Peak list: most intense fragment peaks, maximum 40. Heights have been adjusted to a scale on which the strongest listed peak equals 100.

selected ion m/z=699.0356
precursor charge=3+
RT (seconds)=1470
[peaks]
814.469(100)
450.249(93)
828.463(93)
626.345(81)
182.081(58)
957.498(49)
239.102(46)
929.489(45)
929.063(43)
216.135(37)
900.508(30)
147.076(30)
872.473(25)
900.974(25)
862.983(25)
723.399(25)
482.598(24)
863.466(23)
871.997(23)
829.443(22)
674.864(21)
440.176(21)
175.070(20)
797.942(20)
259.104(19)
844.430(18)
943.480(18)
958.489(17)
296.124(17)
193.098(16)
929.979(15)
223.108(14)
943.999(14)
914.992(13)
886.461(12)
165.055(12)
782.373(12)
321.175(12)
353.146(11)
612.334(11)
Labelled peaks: 828.46 b16^2; 182.08 y1; 957.50 b19^2; 900.51 b18^2; 862.98 b17-18^2; 863.47 b17-17^2; 872.00 b17^2; 440.18 y4; 259.10 int(SGN); 296.12 y2; 353.15 y3; 612.33 y10^2
Possible sequences:
1. GTLVSGGGKDRKLISWSGNY	probable, 90%
Modifications: none | Molecular formula: C92H147N27O29 | Calculated mass: 2094.0858 Da | Protein's organism: Homo sapiens | Order taken from the database: G1-D10, R11-W16

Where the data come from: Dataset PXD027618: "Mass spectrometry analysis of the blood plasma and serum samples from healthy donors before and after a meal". The origin of the sample is Homo sapiens. Recorded for this sample: material: blood serum; clinical group: healthy; extract: endogenous peptides (below 10 kDa ultrafiltrate, C18 desalted). No protease digestion was performed before the peptides were measured. Data acquired on Q Exactive HF.